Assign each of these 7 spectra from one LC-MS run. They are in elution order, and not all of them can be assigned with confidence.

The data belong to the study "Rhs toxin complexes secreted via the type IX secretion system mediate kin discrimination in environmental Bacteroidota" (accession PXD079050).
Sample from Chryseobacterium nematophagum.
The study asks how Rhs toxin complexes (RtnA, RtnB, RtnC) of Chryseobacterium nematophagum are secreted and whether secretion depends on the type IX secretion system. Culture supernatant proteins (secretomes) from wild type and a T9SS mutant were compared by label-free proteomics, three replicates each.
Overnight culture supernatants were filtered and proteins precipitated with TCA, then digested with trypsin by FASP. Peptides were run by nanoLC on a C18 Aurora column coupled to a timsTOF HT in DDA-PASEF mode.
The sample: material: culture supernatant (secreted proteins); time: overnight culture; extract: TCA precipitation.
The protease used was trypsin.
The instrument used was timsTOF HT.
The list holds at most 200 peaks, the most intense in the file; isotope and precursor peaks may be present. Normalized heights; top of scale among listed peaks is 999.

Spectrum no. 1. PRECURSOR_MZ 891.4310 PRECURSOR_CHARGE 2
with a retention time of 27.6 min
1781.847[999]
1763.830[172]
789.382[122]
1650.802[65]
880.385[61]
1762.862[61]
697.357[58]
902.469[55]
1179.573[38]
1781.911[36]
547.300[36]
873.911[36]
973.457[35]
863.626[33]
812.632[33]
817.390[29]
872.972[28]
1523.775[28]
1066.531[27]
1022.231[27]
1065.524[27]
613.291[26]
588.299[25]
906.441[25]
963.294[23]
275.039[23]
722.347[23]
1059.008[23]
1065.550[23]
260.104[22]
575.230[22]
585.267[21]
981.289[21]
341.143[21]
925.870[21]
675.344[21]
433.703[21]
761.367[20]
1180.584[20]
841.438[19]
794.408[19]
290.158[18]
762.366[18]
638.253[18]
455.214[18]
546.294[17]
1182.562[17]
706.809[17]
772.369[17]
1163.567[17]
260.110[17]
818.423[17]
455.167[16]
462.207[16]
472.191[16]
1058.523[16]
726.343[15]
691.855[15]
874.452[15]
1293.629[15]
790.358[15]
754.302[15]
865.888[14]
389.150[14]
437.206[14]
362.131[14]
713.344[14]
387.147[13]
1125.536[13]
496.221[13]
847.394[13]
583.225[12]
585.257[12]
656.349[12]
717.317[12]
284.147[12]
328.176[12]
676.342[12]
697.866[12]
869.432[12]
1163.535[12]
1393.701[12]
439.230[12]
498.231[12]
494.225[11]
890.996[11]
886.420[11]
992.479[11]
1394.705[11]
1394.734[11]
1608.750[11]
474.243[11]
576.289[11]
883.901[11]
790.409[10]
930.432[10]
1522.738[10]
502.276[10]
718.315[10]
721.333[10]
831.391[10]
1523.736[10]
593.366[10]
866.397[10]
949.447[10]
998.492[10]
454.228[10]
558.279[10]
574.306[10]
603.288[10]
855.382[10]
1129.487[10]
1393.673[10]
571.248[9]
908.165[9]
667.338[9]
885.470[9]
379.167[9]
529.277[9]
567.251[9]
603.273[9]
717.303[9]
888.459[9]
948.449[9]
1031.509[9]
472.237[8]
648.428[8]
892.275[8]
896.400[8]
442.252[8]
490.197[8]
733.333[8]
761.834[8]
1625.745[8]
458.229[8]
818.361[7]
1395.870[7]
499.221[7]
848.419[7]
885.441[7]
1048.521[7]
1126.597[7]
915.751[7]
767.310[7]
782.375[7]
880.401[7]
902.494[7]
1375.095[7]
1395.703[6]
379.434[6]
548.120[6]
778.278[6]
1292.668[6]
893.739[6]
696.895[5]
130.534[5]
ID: MQETLNYINENKQ(+0.98)R
Match confidence: more likely than not
Alternative assignments: MQETLNYINEN(+0.98)KQR (less likely)
The doubt is over which residue is modified.
Annotation (first sequence): 546.29: y4 | 675.34: y5 | 789.38: y6 | 902.47: y7 | 1065.52: y8 | 1179.57: y9 | 1292.67: y10 | 1393.70: y11 | 697.36: y11^2+ | 1522.74: y12 | 1650.80: y13 | 260.10: b2 | 389.15: b3 | 490.20: b4 | 603.27: b5 | 717.32: b6 | 880.39: b7 | 529.28: y4-NH3 | 772.37: y6-NH3 | 885.44: y7-NH3 | 1048.52: y8-NH3 | 817.39: y13-NH3^2+ | 472.19: b4-H2O | 585.27: b5-H2O | 1781.85: precursor | 676.34: y5 isotope | 718.32: b6 isotope | 1066.53: y8 isotope | 1180.58: y9 isotope | 1394.71: y11 isotope | 1395.70: y11 2nd isotope | 1523.74: y12 isotope

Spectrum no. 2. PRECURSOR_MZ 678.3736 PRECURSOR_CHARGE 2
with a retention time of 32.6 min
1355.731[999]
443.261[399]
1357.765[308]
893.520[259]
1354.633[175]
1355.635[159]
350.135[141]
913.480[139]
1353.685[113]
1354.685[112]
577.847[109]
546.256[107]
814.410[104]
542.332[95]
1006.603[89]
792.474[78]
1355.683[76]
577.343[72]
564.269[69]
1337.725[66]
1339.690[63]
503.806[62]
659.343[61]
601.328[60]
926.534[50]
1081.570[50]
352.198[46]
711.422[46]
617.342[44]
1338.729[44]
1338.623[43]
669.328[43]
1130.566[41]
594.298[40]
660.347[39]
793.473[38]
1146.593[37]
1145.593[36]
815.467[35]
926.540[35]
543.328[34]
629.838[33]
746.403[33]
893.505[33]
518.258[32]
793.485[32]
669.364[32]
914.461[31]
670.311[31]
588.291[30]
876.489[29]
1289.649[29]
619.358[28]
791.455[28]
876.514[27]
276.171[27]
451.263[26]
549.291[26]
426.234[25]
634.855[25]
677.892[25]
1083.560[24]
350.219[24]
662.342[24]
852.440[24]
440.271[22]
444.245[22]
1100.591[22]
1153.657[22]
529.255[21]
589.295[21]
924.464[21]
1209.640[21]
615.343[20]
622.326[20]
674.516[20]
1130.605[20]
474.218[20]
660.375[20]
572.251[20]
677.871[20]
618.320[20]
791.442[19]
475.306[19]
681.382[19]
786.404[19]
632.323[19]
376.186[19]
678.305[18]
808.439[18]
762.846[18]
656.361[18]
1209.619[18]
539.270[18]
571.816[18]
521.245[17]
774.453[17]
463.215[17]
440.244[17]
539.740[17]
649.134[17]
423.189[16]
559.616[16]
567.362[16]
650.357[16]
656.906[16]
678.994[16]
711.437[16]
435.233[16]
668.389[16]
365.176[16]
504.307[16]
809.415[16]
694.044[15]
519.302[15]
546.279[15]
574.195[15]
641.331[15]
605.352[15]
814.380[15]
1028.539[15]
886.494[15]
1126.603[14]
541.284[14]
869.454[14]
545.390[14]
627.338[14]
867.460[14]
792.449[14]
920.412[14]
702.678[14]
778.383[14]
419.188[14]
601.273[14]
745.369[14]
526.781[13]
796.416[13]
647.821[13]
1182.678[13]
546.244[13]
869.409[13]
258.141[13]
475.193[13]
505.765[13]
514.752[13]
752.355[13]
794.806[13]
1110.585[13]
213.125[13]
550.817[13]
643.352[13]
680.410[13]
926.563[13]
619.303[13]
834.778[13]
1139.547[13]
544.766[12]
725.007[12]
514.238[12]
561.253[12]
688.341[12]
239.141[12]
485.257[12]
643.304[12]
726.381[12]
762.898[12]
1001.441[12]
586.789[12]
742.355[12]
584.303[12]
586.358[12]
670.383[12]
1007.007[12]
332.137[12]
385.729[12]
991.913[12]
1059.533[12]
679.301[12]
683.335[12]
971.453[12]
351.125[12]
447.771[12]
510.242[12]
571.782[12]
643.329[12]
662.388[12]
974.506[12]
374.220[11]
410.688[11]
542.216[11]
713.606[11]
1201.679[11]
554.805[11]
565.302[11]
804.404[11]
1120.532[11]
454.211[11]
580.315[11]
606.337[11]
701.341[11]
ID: SDFITLHVPAQK
Match confidence: almost certain
PTMs: none; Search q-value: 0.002; Residues the ladder does not order: L6-H7
Annotation: 443.26: y4 | 542.33: y5 | 792.47: y7 | 893.52: y8 | 1006.60: y9 | 503.81: y9^2+ | 577.34: y10^2+ | 634.86: y11^2+ | 350.14: b3 | 463.22: b4 | 564.27: b5 | 814.41: b7 | 913.48: b8 | 505.77: b9^2+ | 1081.57: b10 | 541.28: b10^2+ | 1209.62: b11 | 426.23: y4-NH3 | 876.49: y8-NH3 | 546.26: b5-H2O | 659.34: b6-H2O | 669.36: precursor-H2O^2+ | 1355.73: precursor | 350.22: internal LHV | 352.20: internal TLH | 376.19: internal DFI | 451.26: internal TLHV | 504.31: y9^2+ isotope | 660.35: b6-H2O isotope | 793.47: y7 isotope

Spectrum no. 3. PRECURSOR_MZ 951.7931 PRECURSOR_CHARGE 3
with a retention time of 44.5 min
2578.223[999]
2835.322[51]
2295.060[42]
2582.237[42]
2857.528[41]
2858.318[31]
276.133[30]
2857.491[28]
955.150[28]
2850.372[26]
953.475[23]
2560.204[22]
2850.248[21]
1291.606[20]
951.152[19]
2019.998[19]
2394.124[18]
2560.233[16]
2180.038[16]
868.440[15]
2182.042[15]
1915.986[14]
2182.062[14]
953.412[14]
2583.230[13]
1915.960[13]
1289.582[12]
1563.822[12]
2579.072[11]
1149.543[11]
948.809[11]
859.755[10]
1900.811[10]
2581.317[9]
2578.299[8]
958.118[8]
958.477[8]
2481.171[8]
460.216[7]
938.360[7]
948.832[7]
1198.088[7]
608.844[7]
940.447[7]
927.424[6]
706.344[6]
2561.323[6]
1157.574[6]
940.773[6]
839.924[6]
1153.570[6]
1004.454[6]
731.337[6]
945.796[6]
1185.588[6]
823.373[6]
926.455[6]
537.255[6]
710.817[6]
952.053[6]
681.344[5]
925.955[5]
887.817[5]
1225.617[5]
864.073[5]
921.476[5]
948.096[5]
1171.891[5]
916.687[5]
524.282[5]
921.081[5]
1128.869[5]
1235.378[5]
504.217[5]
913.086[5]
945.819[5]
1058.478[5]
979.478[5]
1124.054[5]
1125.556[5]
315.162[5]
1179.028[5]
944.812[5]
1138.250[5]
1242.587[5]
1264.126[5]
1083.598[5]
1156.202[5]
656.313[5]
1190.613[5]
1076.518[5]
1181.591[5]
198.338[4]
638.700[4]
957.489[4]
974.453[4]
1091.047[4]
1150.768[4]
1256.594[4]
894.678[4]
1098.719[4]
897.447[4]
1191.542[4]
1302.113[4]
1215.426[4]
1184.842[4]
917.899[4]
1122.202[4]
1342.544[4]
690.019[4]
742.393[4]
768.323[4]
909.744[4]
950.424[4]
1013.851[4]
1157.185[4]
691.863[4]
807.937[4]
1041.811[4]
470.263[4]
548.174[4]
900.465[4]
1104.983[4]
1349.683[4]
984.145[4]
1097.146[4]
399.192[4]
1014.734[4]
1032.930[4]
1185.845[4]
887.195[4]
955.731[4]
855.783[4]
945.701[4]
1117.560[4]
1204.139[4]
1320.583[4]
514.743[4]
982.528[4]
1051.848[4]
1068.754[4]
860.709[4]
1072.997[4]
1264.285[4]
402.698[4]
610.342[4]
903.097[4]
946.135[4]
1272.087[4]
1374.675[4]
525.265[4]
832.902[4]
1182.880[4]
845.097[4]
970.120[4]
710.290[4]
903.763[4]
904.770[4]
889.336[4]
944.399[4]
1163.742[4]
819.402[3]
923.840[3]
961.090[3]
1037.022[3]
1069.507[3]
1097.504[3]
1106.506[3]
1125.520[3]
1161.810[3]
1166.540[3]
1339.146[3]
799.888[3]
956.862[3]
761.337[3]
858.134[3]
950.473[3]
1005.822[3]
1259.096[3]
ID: FQPSVDC(+57.02)GINGN(+0.98)GSGFREDAVTVLNAK
Match confidence: more likely than not
Alternative assignments: FQPSVDC(+57.02)GIN(+0.98)GNGSGFREDAVTVLNAK (less likely)
The doubt is over which residue is modified.
Annotation (first sequence): 1563.82: y15 | 839.92: y16^2+ | 868.44: y17^2+ | 2020.00: y20 | 2180.04: y21 | 2295.06: y22 | 2394.12: y23 | 2481.17: y24 | 2578.22: y25 | 276.13: b2 | 460.22: b4 | 1004.45: b9 | 1104.98: b21^2+ | 315.16: y3-NH3 | 2560.20: y25-H2O | 656.31: b6-H2O | 953.41: b18-H2O^2+ | 945.80: precursor-H2O^3+ | 946.14: precursor-H2O^3+ isotope

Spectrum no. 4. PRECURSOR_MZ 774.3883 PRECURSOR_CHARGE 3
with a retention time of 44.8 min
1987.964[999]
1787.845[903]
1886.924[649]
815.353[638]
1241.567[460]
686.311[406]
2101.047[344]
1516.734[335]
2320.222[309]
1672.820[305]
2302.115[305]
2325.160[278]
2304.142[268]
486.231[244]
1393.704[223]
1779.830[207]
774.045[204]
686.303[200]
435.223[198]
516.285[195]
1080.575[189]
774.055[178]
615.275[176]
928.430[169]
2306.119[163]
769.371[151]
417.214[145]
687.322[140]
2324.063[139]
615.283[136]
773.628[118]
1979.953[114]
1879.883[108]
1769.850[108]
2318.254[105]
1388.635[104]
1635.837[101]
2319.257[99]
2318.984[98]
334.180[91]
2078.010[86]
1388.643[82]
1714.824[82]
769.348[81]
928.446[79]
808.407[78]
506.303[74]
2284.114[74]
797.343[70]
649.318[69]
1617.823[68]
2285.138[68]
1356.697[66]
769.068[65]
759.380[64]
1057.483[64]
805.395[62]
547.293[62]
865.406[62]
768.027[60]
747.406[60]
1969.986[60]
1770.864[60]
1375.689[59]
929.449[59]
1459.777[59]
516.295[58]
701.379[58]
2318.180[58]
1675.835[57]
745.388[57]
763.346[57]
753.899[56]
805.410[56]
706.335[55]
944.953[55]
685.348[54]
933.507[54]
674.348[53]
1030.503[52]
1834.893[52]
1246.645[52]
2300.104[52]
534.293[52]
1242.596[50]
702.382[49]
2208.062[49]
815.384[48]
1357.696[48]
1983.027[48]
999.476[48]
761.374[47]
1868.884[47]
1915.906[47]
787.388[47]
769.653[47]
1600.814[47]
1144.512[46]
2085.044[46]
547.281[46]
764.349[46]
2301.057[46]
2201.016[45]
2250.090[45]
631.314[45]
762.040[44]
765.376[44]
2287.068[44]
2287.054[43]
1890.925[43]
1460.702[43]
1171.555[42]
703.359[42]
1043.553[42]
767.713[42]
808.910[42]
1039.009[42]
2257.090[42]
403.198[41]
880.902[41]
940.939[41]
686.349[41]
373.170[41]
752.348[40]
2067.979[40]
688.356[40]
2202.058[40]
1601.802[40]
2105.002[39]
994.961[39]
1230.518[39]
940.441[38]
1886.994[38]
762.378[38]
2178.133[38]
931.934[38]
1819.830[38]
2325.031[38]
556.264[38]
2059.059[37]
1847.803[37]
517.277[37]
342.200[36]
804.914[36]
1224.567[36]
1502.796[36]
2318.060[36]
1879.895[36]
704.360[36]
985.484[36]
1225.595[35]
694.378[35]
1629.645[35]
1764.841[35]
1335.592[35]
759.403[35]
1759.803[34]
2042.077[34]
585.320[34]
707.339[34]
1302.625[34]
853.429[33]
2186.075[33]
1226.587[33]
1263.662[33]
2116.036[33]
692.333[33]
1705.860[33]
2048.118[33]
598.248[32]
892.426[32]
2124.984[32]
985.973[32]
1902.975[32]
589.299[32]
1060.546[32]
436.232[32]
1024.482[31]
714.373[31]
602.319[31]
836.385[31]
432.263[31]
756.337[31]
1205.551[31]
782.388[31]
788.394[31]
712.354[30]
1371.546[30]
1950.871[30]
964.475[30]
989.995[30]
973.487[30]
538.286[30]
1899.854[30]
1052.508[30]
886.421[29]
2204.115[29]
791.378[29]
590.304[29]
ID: GYLTVDGVKFPSEIEAEGN(-17.03)GQK
Match confidence: about even
Alternative assignments: GYLTVDGVKFPSEIEAEGNGQ(-17.03)K (less likely)
The doubt is over which residue is modified.
Annotation (first sequence): 486.23: y5 | 615.28: y6 | 686.31: y7 | 815.35: y8 | 928.43: y9 | 1057.48: y10 | 1144.51: y11 | 1241.57: y12 | 1388.64: y13 | 1516.73: y14 | 808.41: y15^2+ | 1672.82: y16 | 1787.85: y17 | 1886.92: y18 | 1987.96: y19 | 2101.05: y20 | 334.18: b3 | 435.22: b4 | 534.29: b5 | 649.32: b6 | 706.34: b7 | 805.41: b8 | 933.51: b9 | 1080.58: b10 | 1393.70: b13 | 753.90: b14^2+ | 1635.84: b15 | 598.25: y6-NH3 | 797.34: y8-H2O | 686.30: y13-NH3^2+ | 1769.85: y17-H2O | 985.48: y19-H2O^2+ | 985.97: y19-NH3^2+ | 417.21: b4-H2O | 516.29: b5-H2O | 631.31: b6-H2O | 1246.65: b12-H2O | 1375.69: b13-H2O | 688.36: b13-H2O^2+ | 745.39: b14-NH3^2+ | 1617.82: b15-H2O | 373.17: internal TVDG | 432.26: internal GVKF | 556.26: internal PSEIE | 707.34: b7 isotope | 808.91: y15^2+ isotope | 1770.86: y17-H2O isotope

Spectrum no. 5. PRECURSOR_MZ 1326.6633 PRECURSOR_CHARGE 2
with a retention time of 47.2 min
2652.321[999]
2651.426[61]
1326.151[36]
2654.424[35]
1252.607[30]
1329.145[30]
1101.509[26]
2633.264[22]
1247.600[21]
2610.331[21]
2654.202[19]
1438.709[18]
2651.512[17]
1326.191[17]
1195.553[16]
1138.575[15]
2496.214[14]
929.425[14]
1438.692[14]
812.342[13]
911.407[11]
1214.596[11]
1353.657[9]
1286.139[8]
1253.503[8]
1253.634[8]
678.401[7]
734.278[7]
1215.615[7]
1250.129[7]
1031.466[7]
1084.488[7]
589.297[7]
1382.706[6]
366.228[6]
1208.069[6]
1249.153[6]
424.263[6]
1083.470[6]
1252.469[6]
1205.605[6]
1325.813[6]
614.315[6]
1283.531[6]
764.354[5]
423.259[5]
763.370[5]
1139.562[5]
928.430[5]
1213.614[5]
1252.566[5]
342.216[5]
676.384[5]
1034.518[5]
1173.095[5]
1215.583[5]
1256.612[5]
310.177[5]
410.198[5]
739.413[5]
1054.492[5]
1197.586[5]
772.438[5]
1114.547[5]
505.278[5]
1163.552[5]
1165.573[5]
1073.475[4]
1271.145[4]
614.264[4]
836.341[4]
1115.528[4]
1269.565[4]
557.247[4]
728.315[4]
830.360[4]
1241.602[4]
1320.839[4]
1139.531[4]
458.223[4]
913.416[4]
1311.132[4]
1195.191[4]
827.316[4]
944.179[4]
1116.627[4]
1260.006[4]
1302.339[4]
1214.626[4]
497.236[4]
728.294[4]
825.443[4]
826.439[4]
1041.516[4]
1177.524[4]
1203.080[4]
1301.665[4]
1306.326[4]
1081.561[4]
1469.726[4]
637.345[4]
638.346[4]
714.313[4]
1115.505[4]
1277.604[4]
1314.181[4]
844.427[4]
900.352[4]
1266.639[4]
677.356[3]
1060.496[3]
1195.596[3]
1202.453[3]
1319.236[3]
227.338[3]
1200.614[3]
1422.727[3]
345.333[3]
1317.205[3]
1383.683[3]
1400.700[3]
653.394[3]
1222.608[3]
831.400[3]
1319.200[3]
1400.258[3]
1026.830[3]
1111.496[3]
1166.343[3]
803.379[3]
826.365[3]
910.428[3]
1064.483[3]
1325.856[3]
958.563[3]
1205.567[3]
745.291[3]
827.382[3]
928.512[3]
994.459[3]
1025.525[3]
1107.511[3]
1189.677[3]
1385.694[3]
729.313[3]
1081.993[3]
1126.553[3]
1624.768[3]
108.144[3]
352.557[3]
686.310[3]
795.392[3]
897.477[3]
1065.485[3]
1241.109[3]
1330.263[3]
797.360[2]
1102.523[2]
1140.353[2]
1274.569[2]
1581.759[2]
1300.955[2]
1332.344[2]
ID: AVADQ(+0.98)AGDTVTAISVNPTDSSDLLYK
Match confidence: about even
Annotation: 310.18: y2 | 423.26: y3 | 825.44: y7 | 1041.52: y9 | 1138.58: y10 | 1252.61: y11 | 1438.71: y13 | 1241.60: y24^2+ | 830.36: b9 | 929.43: b10 | 1101.51: b12 | 1214.60: b13 | 1400.70: b15 | 1139.56: y22-H2O^2+ | 812.34: b9-H2O | 911.41: b10-H2O | 1084.49: b12-NH3 | 826.44: y7 isotope

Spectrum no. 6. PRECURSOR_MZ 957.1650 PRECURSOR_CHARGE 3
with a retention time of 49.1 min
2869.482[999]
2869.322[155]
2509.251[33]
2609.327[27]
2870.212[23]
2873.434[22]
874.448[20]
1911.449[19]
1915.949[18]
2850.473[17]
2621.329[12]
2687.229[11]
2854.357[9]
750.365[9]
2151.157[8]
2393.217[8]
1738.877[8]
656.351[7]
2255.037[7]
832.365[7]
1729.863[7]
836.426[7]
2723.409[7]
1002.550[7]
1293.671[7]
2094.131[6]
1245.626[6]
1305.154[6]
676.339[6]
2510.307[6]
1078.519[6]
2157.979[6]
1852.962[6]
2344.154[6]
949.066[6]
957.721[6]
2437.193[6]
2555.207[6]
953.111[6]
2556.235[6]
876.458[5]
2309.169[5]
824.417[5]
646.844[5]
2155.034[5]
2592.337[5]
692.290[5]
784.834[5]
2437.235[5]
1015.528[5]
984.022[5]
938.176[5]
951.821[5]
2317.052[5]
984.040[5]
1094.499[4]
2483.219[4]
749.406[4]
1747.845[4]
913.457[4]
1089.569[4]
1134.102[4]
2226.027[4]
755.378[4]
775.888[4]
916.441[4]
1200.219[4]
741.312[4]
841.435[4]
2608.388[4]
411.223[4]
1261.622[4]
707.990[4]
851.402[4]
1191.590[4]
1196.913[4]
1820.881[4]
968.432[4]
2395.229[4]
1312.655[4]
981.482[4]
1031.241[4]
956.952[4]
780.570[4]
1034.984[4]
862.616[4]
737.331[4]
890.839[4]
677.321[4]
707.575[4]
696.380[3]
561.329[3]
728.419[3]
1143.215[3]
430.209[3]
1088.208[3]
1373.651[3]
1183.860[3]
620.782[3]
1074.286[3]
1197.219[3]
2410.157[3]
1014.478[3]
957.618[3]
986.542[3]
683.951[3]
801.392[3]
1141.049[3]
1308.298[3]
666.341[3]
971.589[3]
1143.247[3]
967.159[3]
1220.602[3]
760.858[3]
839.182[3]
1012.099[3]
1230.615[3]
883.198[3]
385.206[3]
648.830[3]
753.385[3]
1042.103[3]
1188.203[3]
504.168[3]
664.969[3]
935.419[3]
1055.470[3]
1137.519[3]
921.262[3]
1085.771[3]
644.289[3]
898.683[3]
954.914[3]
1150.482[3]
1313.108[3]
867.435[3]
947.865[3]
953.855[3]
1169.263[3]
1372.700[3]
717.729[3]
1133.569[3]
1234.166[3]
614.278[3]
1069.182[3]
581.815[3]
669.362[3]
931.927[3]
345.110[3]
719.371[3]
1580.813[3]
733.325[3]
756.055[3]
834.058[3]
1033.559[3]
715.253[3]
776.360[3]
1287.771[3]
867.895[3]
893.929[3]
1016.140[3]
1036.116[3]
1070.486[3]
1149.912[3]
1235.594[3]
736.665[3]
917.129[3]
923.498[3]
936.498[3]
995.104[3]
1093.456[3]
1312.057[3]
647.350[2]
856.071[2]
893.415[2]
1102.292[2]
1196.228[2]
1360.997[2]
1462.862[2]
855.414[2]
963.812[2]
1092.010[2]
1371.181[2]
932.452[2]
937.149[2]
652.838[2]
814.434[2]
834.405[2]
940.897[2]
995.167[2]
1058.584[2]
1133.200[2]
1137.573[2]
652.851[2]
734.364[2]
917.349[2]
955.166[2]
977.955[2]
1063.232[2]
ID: FLVDEN(+0.98)GKLIDSFVSTTKPTDEAITK
Match confidence: about even
Annotation: 561.33: y5 | 676.34: y6 | 874.45: y8 | 1002.55: y9 | 1852.96: y17 | 2094.13: y19 | 2151.16: y20 | 2395.23: y22 | 2609.33: y24 | 1305.15: y24^2+ | 776.36: b7 | 1245.63: b11 | 2309.17: b21 | 2509.25: b23 | 2723.41: b25 | 2592.34: y24-NH3 | 824.42: b15-H2O^2+ | 2869.48: precursor

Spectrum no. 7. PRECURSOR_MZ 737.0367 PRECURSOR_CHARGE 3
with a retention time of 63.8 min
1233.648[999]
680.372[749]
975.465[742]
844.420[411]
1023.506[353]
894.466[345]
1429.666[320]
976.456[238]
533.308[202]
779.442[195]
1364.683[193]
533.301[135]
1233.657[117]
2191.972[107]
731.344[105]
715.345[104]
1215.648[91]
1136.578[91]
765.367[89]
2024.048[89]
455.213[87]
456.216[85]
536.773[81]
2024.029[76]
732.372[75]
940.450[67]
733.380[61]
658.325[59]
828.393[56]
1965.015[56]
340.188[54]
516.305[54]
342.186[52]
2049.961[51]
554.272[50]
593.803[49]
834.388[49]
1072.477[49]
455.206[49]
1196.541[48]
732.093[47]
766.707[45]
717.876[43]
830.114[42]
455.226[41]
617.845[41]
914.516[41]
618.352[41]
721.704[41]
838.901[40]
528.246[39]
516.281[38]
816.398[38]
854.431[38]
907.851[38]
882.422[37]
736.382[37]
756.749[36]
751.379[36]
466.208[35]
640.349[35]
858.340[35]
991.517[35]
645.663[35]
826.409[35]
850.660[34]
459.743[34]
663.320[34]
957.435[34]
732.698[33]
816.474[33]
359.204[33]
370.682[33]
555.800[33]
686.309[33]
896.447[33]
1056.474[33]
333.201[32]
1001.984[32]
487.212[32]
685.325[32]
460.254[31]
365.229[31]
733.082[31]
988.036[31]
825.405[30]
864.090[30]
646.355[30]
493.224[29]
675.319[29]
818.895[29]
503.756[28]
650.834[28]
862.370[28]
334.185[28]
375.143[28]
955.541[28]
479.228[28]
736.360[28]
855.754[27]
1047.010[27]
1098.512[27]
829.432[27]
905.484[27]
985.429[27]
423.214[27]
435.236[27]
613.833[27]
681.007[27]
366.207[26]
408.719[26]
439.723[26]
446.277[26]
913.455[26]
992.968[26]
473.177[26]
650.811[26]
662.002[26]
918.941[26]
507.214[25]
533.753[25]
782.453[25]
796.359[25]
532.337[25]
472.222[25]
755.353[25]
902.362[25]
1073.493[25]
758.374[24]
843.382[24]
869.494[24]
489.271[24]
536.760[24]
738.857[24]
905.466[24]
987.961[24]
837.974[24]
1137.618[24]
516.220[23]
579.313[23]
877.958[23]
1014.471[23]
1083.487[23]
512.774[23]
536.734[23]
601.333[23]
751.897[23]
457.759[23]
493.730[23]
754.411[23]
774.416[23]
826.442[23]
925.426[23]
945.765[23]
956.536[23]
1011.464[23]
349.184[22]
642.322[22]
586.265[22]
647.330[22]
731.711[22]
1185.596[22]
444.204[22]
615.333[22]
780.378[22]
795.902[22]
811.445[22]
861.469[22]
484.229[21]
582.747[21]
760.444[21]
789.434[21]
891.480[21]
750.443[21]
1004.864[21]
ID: DQDKPFLMPIEDVFSITGR as its M+1 isotope
Match confidence: highly likely
PTMs: none; Protein: Elongation factor Tu (tuf, A0A3M7TJ53); Residues: 206-224; Species: Chryseobacterium nematophagum; Residues the ladder does not order: D1-Q2, D3-K4, P5-F6, I16-R19
Annotation: 446.28: y4 | 533.30: y5 | 680.37: y6 | 779.44: y7 | 894.47: y8 | 1023.51: y9 | 1136.58: y10 | 1233.65: y11 | 1364.68: y12 | 1965.02: y17 | 487.21: b4 | 731.34: b6 | 844.42: b7 | 975.47: b8 | 536.76: b9^2+ | 1185.60: b10 | 1429.67: b12 | 715.35: b12^2+ | 516.28: y5-NH3 | 1215.65: y11-H2O | 826.41: b7-H2O | 957.44: b8-H2O | 479.23: b8-H2O^2+ | 528.25: b9-NH3^2+ | 340.19: internal PIE | 342.19: internal LMP | 455.21: internal PIED